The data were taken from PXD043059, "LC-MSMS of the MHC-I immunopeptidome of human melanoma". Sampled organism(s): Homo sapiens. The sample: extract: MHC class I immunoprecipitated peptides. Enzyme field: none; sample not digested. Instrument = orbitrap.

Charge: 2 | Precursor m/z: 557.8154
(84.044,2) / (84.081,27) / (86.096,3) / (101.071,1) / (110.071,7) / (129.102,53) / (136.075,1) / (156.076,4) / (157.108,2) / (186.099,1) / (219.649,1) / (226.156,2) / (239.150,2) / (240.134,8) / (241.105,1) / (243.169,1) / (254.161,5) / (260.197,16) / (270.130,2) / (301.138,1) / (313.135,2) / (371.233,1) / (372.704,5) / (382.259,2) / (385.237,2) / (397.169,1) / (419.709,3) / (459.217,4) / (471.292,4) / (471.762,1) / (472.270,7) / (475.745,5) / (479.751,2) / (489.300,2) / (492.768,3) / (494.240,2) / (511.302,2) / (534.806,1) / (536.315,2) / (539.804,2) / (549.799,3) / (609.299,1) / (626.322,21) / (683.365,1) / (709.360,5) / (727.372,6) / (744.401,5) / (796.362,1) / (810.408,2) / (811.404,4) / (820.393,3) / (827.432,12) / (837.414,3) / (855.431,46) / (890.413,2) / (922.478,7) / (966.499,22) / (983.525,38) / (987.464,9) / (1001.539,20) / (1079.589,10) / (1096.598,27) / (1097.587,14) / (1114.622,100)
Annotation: 260.197 y2 +KL | 489.300 y4 +TQ | 254.161 b2 +RP | 382.259 b3 +K | 511.302 b4 +E | 626.322 b5 +D | 727.372 b6 +T | 855.431 b7 +Q | 983.525 b8 +K | 243.169 y2-NH3 | 471.292 y4-H2O | 609.299 b5-NH3 | 709.360 b6-H2O | 837.414 b7-H2O | 419.709 b7-NH3++ | 966.499 b8-NH3 | 827.432 a7 | 1114.622 precursor | 84.044 imm E-H2O | 84.081 imm K-NH3 | 86.096 imm L/I | 101.071 imm Q
ID: RPKEDTQKL, secure
Mods: none; Chemical formula: C47H83N15O16; Calculated monoisotopic mass: 1113.6142 Da; Precursor error: +1.8 ppm; Share of listed intensity explained: 58%; Cleavages seen: 7 of 8; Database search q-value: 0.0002; Organism: Homo sapiens